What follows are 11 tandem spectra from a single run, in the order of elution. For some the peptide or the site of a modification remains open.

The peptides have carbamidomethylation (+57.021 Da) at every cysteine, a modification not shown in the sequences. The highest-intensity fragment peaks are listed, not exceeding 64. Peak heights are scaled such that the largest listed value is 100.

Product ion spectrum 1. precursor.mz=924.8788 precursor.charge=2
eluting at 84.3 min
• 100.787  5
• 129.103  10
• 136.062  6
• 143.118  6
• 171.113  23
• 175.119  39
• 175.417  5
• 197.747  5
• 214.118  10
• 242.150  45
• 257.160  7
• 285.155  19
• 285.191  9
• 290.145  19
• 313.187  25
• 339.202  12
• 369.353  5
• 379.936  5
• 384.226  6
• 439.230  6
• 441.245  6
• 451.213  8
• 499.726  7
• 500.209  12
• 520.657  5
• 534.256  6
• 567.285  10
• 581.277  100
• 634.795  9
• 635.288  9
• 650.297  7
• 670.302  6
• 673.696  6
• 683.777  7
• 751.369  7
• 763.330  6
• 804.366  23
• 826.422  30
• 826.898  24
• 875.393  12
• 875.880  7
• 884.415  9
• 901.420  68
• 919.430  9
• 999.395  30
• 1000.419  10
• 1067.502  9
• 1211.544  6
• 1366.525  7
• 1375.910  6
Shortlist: unknown

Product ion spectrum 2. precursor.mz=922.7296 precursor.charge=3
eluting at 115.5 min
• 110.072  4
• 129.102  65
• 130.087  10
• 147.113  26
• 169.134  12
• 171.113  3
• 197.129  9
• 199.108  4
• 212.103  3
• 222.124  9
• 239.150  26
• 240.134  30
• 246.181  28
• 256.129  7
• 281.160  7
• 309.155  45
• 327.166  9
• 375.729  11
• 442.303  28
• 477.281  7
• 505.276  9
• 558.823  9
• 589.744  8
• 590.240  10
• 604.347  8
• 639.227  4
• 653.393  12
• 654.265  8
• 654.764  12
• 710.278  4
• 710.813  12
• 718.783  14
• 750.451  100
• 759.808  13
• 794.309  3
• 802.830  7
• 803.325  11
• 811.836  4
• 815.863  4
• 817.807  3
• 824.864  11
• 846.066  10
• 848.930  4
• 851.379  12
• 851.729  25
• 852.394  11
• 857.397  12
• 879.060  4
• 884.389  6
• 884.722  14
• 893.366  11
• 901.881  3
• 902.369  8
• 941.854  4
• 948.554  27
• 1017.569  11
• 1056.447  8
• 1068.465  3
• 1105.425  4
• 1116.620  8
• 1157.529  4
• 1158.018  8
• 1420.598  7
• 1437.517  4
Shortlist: {"QKSNS[Phospho]QSDSHDEEVS[Phospho]PTPPNPVVK": "35%", "QKSNSQS[Phospho]DSHDEEVS[Phospho]PTPPNPVVK": "20%", "QKSNSQSDS[Phospho]HDEEVS[Phospho]PTPPNPVVK": "20%", "QKS[Phospho]NSQSDSHDEEVS[Phospho]PTPPNPVVK": "5%"}
Assigned peaks for the leading candidate: imm(H) (110.072), y1-H2O (129.102), y1-NH3 (130.087), y1 (147.113), PV-CO internal (169.134), PT-CO internal (171.113), PV internal (197.129), PT internal (199.108), PN internal (212.103), b2-H2O (239.150), b2-NH3 (240.134), y2 (246.181), PPN internal (309.155), b3-NH3 (327.166), y7²⁺ (375.729), y4 (442.303), PPNPV internal (505.276), y11-H3PO4²⁺ (558.823), PPNPVV internal (604.347), b11-NH3²⁺ (639.227), y6 (653.393), y7 (750.451), b14-NH3²⁺ (817.807), y9 (948.554), y10-H3PO4 (1017.569)

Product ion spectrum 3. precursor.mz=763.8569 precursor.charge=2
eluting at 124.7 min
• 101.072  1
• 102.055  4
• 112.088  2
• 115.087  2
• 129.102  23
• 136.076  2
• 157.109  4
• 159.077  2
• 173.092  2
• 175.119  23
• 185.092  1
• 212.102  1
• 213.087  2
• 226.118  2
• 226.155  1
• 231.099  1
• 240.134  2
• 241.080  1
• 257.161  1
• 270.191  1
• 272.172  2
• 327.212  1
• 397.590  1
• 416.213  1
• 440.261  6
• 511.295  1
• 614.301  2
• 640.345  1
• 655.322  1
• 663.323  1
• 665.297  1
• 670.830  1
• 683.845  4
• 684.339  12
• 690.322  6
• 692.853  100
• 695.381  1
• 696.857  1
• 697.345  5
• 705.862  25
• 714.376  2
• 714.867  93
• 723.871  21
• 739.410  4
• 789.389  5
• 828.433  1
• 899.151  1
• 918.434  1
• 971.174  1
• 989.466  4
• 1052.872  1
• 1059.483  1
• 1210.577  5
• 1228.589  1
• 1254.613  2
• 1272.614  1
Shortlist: {"RLTS[Phospho]AEVPMATDR": "70%", "RLT[Phospho]SAEVPMATDR": "30%"}
Assigned peaks for the leading candidate: imm(E) (102.055), imm(R-NH3) (112.088), y1-H2O (157.109), y1 (175.119), b2 (270.191), b4-H3PO4 (440.261), b5-H3PO4 (511.295), b6-H3PO4 (640.345), y6 (690.322), precursor-H3PO4²⁺ (714.867), b7-H3PO4 (739.410), y7 (789.389), y8 (918.434), y9 (989.466), b12-H3PO4 (1254.613), y12-H3PO4 (1272.614)

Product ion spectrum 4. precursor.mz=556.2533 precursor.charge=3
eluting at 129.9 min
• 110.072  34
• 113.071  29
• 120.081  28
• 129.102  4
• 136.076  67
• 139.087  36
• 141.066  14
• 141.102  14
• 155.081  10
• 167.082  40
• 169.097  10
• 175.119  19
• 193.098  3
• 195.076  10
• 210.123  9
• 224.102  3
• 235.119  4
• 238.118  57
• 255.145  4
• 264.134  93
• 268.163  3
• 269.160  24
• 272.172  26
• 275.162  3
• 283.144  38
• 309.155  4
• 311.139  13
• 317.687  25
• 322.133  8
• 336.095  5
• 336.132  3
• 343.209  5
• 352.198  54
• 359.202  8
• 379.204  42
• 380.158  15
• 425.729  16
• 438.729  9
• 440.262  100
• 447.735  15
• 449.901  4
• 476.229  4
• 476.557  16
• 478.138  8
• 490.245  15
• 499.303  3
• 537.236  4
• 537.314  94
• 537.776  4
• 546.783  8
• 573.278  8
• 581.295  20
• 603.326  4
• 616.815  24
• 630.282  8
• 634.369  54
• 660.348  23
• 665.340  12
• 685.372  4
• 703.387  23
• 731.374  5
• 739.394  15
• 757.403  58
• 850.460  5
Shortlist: unidentified

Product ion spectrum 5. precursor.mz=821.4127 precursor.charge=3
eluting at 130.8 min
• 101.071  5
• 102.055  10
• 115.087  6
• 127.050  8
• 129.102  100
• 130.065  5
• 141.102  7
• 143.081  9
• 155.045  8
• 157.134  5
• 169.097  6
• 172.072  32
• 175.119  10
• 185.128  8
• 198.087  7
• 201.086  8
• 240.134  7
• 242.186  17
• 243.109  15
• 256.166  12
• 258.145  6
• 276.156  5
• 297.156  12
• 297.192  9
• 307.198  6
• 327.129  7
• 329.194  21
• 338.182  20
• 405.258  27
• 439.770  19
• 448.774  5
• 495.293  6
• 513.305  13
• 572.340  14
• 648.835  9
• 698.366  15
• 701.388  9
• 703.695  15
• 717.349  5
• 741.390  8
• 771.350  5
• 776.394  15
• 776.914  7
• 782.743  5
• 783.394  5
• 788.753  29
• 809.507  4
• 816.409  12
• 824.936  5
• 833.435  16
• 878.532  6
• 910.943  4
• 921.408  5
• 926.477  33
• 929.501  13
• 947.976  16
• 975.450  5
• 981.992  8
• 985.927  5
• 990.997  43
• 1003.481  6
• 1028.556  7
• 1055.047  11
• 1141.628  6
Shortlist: {"AALKEWNGVVSESDS[Phospho]PVKRPGR": "90%"}
Assigned peaks: imm(E) (102.055), a2 (115.087), b2 (143.081), y1 (175.119), b3 (256.166), y5²⁺ (307.198), y3 (329.194), y7²⁺ (405.258), y8-H3PO4²⁺ (439.770), b5-H2O (495.293), b5 (513.305), y12-H3PO4²⁺ (648.835), y13-H3PO4²⁺ (698.366), precursor-H3PO4³⁺ (788.753), y7 (809.507), y15-H2O²⁺ (816.409), y16-H3PO4²⁺ (833.435), y8-H3PO4 (878.532), y17-H3PO4²⁺ (926.477), y17²⁺ (975.450), y18-H3PO4²⁺ (990.997), y19-H3PO4²⁺ (1055.047)

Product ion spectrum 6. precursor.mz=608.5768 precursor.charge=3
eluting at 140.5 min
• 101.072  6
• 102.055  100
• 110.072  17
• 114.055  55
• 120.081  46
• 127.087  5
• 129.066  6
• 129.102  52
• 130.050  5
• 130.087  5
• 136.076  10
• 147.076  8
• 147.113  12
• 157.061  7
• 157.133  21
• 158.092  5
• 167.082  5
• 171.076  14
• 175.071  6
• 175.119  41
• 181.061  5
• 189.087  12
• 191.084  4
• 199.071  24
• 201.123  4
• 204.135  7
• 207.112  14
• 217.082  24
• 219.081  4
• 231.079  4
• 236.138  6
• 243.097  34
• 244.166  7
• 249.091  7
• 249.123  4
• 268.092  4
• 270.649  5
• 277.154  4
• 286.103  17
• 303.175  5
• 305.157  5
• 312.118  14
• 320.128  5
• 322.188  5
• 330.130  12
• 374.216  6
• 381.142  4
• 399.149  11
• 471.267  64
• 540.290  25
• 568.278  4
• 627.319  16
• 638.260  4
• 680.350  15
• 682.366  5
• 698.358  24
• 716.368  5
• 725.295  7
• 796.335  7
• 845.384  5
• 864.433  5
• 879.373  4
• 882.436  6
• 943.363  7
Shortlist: {"[Acetyl]-AESSESFTM[Oxidation]ASS[Phospho]PAQR": "99%"}
Assigned peaks: imm(Q) (101.072), imm(E) (102.055), b1 (114.055), imm(F) (120.081), SS-CO internal (147.076), SS-H2O internal (157.061), y1-NH3 (158.092), SS internal (175.071), y1 (175.119), ES-CO internal (189.087), M[Oxidation]A-CO internal (191.084), ES-H2O internal (199.071), ES internal (217.082), M[Oxidation]A internal (219.081), TM[Oxidation]-H2O internal (231.079), y4²⁺ (236.138), b2 (243.097), TM[Oxidation] internal (249.091), FT internal (249.123), y5-H3PO4²⁺ (270.649), y2 (303.175), b3-H2O (312.118), TM[Oxidation]A internal (320.128), b3 (330.130), y3 (374.216), b4-H2O (399.149), y4 (471.267), y5-H3PO4 (540.290), y6-H3PO4 (627.319), y5 (638.260), y7-H3PO4 (698.358), y6 (725.295), y7 (796.335), y8-H3PO4 (845.384), y8-CH4SO (879.373), y8 (943.363)

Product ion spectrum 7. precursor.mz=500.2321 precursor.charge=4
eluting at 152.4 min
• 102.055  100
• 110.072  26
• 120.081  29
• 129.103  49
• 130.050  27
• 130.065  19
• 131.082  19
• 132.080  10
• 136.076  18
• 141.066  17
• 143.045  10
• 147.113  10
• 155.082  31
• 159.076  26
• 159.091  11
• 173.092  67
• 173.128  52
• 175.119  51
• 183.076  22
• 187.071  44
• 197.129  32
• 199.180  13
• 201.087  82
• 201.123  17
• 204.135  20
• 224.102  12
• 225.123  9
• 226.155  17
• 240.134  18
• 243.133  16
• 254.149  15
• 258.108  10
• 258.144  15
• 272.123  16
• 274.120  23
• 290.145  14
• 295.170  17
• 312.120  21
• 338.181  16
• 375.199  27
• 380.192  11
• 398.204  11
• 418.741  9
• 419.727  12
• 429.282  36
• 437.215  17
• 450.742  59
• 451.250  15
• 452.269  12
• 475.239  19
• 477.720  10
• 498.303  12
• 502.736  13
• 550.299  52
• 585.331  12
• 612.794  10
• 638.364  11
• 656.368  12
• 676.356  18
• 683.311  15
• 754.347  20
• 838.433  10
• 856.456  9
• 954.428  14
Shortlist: {"ASLGSLEGEAEAEASS[Phospho]PKGK": "85%"}
Assigned peaks: imm(E) (102.055), y1-H2O (129.103), a2 (131.082), b2-H2O (141.066), y1 (147.113), b2 (159.076), y2 (204.135), b3-H2O (254.149), b5-H2O (398.204), y4 (429.282), y9²⁺ (477.720), y5-H3PO4 (498.303), y6-H3PO4 (585.331), y7-H3PO4 (656.368), y6 (683.311), y7 (754.347), y9-H3PO4 (856.456), y9 (954.428)

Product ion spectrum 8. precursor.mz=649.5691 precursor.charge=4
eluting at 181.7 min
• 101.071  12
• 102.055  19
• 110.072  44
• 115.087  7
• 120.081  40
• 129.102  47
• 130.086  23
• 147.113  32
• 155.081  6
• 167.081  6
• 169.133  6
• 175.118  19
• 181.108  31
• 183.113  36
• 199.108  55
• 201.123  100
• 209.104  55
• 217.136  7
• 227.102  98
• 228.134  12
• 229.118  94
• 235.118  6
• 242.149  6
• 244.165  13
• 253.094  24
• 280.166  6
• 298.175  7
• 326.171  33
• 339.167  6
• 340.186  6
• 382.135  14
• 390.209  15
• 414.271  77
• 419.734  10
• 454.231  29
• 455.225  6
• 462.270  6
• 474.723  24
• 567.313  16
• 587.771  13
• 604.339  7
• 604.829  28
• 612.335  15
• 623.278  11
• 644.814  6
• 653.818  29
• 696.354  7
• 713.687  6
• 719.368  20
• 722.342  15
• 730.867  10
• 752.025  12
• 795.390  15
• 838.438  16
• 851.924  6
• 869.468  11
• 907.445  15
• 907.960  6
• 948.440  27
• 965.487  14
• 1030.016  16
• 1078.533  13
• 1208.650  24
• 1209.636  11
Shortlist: {"IDLPEVQIEHDPELEKES[Phospho]PGLK": "99%"}
Assigned peaks: imm(Q) (101.071), imm(E) (102.055), imm(H) (110.072), y1-H2O (129.102), y1-NH3 (130.086), y1 (147.113), PG internal (155.081), PE-CO internal (199.108), a2 (201.123), PE internal (227.102), VQ internal (228.134), b2 (229.118), y5-H3PO4²⁺ (242.149), HD internal (253.094), DLP internal (326.171), LPE internal (340.186), EHD internal (382.135), y4 (414.271), PEVQ internal (454.231), PEVQI internal (567.313), y11-H3PO4²⁺ (604.829), y6-H3PO4 (612.335), y11-H2O²⁺ (644.814), y11²⁺ (653.818), PEVQIE internal (696.354), y13-H3PO4²⁺ (730.867), y19³⁺ (752.025), y14-H3PO4²⁺ (795.390), y8-H3PO4 (869.468), y18-H3PO4²⁺ (1030.016), y11-H3PO4 (1208.650)

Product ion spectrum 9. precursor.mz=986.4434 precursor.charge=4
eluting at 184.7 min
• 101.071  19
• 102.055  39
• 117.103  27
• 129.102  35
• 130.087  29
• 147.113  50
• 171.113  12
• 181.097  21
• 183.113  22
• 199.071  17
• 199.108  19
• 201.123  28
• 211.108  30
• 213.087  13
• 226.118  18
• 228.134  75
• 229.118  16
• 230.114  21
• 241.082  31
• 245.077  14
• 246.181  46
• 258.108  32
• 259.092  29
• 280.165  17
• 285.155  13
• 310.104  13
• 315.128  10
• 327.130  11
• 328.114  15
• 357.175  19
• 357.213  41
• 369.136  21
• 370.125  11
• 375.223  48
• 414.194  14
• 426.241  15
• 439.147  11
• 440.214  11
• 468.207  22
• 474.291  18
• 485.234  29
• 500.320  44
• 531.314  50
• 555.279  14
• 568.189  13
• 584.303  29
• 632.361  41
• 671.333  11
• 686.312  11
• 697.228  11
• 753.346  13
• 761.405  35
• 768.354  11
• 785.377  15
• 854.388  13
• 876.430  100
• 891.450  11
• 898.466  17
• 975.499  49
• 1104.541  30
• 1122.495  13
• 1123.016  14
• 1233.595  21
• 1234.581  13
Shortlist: not identified

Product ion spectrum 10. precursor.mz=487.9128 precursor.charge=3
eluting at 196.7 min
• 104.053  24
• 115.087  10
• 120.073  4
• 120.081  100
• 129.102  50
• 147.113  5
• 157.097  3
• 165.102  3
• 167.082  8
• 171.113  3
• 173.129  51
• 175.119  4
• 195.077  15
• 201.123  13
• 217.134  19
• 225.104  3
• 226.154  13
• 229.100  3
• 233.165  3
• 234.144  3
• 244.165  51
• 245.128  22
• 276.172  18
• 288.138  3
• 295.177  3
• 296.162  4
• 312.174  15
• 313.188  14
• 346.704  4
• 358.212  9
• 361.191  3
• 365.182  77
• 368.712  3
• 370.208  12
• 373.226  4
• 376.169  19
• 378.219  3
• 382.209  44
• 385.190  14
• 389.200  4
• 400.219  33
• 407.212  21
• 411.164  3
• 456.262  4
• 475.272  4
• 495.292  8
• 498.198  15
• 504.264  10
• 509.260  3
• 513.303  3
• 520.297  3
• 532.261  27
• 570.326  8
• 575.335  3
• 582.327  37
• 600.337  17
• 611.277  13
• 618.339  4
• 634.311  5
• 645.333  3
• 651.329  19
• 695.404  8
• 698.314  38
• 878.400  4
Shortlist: {"FKMPFLSISS[Phospho]PK": "99%"}
Assigned peaks: imm(M) (104.053), imm(F) (120.081), y1-H2O (129.102), y1 (147.113), y3-H3PO4²⁺ (157.097), LS-CO internal (173.129), LS internal (201.123), PF-CO internal (217.134), y2-H2O (226.154), MP internal (229.100), y2 (244.165), PF internal (245.128), b2 (276.172), y3-H3PO4 (313.188), PFL internal (358.212), MPF internal (376.169), b3-H2O (389.200), y4-H3PO4 (400.219), b3 (407.212), y3 (411.164), y4 (498.198), b4 (504.264), y5-H3PO4 (513.303), y6-H3PO4 (600.337), y5 (611.277), b5-NH3 (634.311), b5 (651.329), y6 (698.314)

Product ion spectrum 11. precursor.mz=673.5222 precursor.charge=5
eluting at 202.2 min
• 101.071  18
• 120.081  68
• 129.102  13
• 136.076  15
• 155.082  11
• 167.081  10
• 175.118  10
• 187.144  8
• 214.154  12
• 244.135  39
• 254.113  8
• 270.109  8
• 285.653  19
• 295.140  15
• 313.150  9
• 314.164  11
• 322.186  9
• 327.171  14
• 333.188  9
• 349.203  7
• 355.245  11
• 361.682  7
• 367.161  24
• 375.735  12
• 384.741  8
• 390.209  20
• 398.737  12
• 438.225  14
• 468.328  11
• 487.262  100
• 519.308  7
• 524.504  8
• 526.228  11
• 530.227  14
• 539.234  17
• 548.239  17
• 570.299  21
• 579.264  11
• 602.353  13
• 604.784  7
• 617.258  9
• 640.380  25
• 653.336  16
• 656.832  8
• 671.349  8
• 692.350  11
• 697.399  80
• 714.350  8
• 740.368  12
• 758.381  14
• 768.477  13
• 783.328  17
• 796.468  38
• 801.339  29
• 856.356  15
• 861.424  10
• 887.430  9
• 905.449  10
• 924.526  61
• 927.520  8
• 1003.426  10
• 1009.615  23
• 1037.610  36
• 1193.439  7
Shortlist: {"RVVLGDGVQLPPGDYSTT[Phospho]PGGTLFSTT[Phospho]PGGTR": "35%", "RVVLGDGVQLPPGDYS[Phospho]TTPGGTLFSTT[Phospho]PGGTR": "20%", "RVVLGDGVQLPPGDYSTTPGGT[Phospho]LFSTT[Phospho]PGGTR": "15%", "RVVLGDGVQLPPGDYST[Phospho]TPGGTLFSTT[Phospho]PGGTR": "10%"}
Assigned peaks for the leading candidate: imm(Q) (101.071), b2-NH3²⁺ (120.081), imm(Y) (136.076), PG internal (155.082), y1 (175.118), y5²⁺ (244.135), PGD internal (270.109), y6-H3PO4²⁺ (285.653), PGGT internal (313.150), y3 (333.188), b7²⁺ (349.203), b3 (355.245), PPGD internal (367.161), y4 (390.209), b8²⁺ (398.737), b4 (468.328), y5 (487.262), b10²⁺ (519.308), PPGDY internal (530.227), y6-H3PO4 (570.299), PPGDYS internal (617.258), b6 (640.380), y7-H3PO4 (671.349), b7 (697.399), y8-H3PO4 (758.381), a8 (768.477), b8 (796.468), y8 (856.356), y9-H3PO4 (905.449), b9 (924.526), y9 (1003.426), a10 (1009.615), b10 (1037.610)

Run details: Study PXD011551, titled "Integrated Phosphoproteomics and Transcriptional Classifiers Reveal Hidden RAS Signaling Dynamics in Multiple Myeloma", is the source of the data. Biological source: Homo sapiens. Phosphoproteomics of human multiple myeloma cell lines to study RAS-related signaling. Here two lines, MM.1S and AMO-1, are profiled in three biological replicates each, label-free. Conditions of this sample: health: multiple myeloma; strain: AMO-1; extract: phosphopeptide enrichment (Fe3+-IMAC). Proteins were subjected to digestion with trypsin. Fragmentation by HCD; spectra measured on Q Exactive Plus.